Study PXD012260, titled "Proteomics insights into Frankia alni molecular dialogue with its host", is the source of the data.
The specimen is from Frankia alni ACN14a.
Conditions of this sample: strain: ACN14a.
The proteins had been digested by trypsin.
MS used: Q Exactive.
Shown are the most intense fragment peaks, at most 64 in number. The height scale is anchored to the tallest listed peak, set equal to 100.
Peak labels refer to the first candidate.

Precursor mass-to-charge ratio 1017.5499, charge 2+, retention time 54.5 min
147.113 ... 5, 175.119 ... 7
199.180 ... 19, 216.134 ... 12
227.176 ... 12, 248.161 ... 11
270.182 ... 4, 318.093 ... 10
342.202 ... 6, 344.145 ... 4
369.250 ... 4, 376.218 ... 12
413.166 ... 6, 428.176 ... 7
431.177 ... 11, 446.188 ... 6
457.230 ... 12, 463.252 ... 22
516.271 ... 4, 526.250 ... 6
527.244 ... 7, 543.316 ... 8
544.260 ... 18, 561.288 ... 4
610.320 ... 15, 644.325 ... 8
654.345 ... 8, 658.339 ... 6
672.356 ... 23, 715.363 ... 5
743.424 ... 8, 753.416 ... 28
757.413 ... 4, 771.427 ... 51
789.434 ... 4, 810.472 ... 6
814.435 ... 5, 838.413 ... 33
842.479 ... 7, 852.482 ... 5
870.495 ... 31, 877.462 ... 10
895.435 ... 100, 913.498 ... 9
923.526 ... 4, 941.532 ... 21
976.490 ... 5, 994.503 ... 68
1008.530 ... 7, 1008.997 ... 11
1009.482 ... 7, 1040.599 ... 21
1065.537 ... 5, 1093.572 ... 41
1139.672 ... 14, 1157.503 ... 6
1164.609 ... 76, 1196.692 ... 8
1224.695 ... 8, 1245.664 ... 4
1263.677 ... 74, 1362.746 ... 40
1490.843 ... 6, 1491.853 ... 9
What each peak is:
ion	m/z
y1	147.11
y2	248.16
y4	376.22
y5	463.25
y6	610.32
y8	838.41
y9	895.44
y10	994.50
y11	1093.57
y12	1164.61
y13	1263.68
y14	1362.75
y15	1490.84
y16 2+	789.43
b2	227.18
b3	342.20
b4	457.23
b5	544.26
b6	672.36
b7	771.43
b8	870.50
b9	941.53
b10	1040.60
b11	1139.67
b12	1196.69
y10-H2O	976.49
y13-H2O	1245.66
b5-H2O	526.25
b6-H2O	654.35
b7-H2O	753.42
b8-H2O	852.48
b9-H2O	923.53
a2	199.18
internal SK	216.13
internal VVA	270.18
internal DDS	318.09
internal IDD	344.15
internal VVAV	369.25
internal IDDS	431.18
internal DDSK	446.19
y15 13C	1491.85
Shortlist: {"LIDDSKVVAVVGPMFSGATK": "confident, 99%"}
Modified residues: none | Theoretical neutral mass: 2033.0867 Da | Precursor error: -0.7 ppm | Intensity explained: 85% | Cleavages seen: 16 of 19 | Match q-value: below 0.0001 | Protein: Branched-chain amino acid ABC transporter (FRAAL0725, Q0RSR2) | Protein positions: 83-102 | Neutral mass: 2033.085 Da | Stretches of unproven order: P13-M14, G17-A18